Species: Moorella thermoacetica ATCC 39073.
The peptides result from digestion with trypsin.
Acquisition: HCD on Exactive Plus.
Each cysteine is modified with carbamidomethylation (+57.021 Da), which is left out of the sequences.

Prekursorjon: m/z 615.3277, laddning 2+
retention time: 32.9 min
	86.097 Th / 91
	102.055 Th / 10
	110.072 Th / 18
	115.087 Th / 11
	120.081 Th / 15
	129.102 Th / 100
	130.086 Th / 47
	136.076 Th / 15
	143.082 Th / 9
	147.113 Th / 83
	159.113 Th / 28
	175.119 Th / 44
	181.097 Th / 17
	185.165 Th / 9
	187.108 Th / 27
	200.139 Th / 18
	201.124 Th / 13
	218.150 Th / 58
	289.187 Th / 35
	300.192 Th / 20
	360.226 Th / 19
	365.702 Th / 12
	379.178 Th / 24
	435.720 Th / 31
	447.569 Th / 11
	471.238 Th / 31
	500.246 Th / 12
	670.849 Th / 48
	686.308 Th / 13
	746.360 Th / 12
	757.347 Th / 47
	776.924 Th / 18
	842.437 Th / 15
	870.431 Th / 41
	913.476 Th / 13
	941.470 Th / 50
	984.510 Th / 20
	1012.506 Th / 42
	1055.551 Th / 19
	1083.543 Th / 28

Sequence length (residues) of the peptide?
It has 12 residues.

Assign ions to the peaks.
m/z 86.097: imm(L/I)
m/z 102.055: imm(E)
m/z 115.087: internal AA-CO
m/z 129.102: y1-H2O
m/z 130.086: y1-NH3
m/z 143.082: internal AA
m/z 147.113: y1
m/z 200.139: y2-H2O
m/z 201.124: y2-NH3
m/z 218.150: y2
m/z 289.187: y3
m/z 360.226: y4
m/z 379.178: b7²⁺
m/z 435.720: b8²⁺
m/z 471.238: b9²⁺
m/z 500.246: internal RDVE
m/z 686.308: b6
m/z 757.347: b7
m/z 842.437: a8
m/z 870.431: b8
m/z 913.476: a9
m/z 941.470: b9
m/z 984.510: a10
m/z 1012.506: b10
m/z 1055.551: a11
m/z 1083.543: b11

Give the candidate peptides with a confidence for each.
GRDVEEALAAAK
How sure: confident
Lower-ranked matches: none in contention

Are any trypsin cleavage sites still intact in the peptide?
1 skipped, after R2.